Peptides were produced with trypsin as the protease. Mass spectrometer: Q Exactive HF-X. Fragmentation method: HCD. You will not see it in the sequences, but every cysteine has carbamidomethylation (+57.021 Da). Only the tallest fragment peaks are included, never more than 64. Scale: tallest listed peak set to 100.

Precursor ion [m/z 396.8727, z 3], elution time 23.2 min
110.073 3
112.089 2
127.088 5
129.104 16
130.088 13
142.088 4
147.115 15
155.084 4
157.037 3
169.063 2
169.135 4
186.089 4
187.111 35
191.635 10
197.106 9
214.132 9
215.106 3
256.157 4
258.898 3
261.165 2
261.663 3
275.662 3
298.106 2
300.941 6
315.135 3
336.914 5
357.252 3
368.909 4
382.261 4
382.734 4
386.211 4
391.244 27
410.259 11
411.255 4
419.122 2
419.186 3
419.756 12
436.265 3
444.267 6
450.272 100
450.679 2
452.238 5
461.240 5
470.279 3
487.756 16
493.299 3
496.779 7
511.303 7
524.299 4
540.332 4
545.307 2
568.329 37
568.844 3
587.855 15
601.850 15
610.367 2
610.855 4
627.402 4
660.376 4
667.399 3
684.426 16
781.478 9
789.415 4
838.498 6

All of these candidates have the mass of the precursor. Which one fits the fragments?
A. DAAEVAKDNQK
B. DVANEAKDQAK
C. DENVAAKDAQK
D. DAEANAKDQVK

Answer: B (DVANEAKDQAK).

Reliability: confident, 99%
Explained peaks:
129.104  y1-H2O
130.088  y1-NH3
147.115  y1
187.111  a2
215.106  b2
386.211  y7-H2O^2
452.238  y8^2
461.240  y4
487.756  y9^2
660.376  y6
789.415  y7